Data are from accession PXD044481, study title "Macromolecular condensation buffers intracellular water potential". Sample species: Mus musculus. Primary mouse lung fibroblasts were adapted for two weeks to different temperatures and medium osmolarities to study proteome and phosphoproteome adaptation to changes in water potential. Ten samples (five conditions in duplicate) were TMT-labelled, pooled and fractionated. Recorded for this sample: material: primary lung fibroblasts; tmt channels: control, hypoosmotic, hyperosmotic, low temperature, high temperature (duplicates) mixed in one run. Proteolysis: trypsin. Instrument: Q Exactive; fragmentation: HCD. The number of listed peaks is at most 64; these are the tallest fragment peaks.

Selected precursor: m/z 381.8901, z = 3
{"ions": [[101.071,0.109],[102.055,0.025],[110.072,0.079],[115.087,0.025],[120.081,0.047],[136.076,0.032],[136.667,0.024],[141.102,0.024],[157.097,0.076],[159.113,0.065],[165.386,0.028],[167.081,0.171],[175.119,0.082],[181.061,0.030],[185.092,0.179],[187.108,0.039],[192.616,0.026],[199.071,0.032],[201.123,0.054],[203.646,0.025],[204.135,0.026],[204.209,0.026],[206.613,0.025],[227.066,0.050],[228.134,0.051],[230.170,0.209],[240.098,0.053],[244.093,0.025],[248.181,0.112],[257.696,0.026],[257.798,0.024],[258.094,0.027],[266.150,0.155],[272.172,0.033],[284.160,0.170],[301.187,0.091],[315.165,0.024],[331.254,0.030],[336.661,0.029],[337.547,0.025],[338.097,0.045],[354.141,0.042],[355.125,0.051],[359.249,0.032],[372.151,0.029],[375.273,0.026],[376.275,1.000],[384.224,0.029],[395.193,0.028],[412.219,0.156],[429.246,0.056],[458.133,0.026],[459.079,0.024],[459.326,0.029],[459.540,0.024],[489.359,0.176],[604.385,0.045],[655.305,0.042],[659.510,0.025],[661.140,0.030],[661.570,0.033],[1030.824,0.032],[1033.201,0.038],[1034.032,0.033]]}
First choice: SLNPQDIK[TMT6plex], probability 0.99
Modifications: a TMT 6/10/11-plex tag on K8 | Mass error: -1.2 ppm | Bonds covered: 6 of 7 | Protein match: EH domain-binding protein 1 (Ehbp1, Q69ZW3) | Species: Mus musculus | Measured neutral mass: 1142.648 Da | Residues whose order the peaks leave open: S1-L2
What each peak is: 376.275: y1 | 230.170: intact tag | 489.359: y2 | 412.219: b4 | 101.071: imm(Q) | 201.123: b2 | 604.385: y3 | 655.305: b6 | 359.249: y1-NH3 | 384.224: a4 | 395.193: b4-NH3 | 315.165: b3